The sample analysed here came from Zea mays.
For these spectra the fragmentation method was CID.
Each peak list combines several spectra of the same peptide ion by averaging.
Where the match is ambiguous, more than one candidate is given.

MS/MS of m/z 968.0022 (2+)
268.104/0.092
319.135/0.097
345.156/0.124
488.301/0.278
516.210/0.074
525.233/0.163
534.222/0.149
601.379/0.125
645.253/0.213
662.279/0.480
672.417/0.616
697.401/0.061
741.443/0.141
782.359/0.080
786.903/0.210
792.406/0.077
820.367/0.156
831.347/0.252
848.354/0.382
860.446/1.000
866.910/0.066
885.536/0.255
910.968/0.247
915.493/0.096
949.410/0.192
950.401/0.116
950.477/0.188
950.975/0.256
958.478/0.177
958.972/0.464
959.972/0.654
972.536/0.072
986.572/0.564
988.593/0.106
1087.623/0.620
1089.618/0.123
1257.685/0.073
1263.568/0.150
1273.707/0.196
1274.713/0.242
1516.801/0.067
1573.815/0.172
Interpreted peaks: y4 = 488.301; y5 +L = 601.379; y6 +A = 672.417; y8 +NV = 885.536; y9 +T = 986.572; y10 +T = 1087.623; y11 +W = 1273.707; y15 2+ = 786.903; y16 2+ +F = 860.446; y17 2+ +T = 910.968; b6 = 534.222; b7 +Q = 662.279; b8 +W = 848.354; b9 +T = 949.410; b12 +TNV = 1263.568; b3-H2O = 345.156; b6-H2O = 516.210; b7-NH3 = 645.253; b8-NH3 = 831.347; a8 = 820.367; precursor-H2O 2+ = 958.972; internal FGGG = 319.135; b9 iso1 = 950.401; y11 iso1 = 1274.713
Best match: NTFGGGQWTTNVALDLLK
Assignment confidence: very high, 99%
Chemical formula: C87H135N23O27; Share of listed intensity explained: 73%